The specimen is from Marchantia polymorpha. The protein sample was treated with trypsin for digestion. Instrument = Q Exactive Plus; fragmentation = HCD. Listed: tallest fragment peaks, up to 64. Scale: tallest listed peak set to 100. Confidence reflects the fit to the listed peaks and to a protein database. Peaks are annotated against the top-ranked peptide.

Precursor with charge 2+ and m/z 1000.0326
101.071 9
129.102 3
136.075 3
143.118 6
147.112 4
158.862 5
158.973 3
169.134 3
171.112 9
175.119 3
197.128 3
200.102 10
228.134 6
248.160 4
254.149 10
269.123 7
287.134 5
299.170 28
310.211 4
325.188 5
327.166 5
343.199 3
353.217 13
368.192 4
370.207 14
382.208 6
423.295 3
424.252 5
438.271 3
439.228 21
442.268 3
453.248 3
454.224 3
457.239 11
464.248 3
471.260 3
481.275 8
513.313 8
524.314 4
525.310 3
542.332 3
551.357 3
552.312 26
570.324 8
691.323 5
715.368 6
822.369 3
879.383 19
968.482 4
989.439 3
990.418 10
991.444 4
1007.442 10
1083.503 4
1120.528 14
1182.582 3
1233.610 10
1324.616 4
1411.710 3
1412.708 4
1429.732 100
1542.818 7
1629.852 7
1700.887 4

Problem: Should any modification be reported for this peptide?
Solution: None to report.

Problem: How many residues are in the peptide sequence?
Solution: Residues: 19.

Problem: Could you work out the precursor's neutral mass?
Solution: A neutral mass of 1998.051 Da follows from (m/z − 1.00728) × 2.

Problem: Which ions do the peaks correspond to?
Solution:
y1: 147.11
y2: 248.16
y6: 691.32
y7: 822.37
y8: 879.38
y9: 1007.44
y10: 1120.53
y11: 1233.61
y13: 1429.73
y13²⁺: 715.37
y14: 1542.82
y15: 1629.85
y16: 1700.89
b2: 171.11
b3: 299.17
b4: 370.21
b5: 457.24
b6: 570.32
y1-H2O: 129.10
y9-H2O: 989.44
y9-NH3: 990.42
y13-H2O: 1411.71
y13-NH3: 1412.71
b5-H2O: 439.23
b6-H2O: 552.31
a2: 143.12
a6: 542.33
internal PV-CO: 169.13
internal PV: 197.13
internal QA: 200.10
internal VQ: 228.13
internal QAS-H2O: 269.12
internal QAS: 287.13
internal LPV: 310.21
internal LPVL: 423.30
internal PVLIQ: 551.36
imm(Q): 101.07

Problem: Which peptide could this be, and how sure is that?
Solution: AVQASLPVLIQGMNDDVTK (confident)

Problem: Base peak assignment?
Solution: The ion at m/z 1429.732 is y13, corresponding to the last 13 residues (PVLIQGMNDDVTK), charge 1+.

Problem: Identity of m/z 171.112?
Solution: m/z 171.112 is due to b2, that is, the first 2 residues (AV), charge 1+.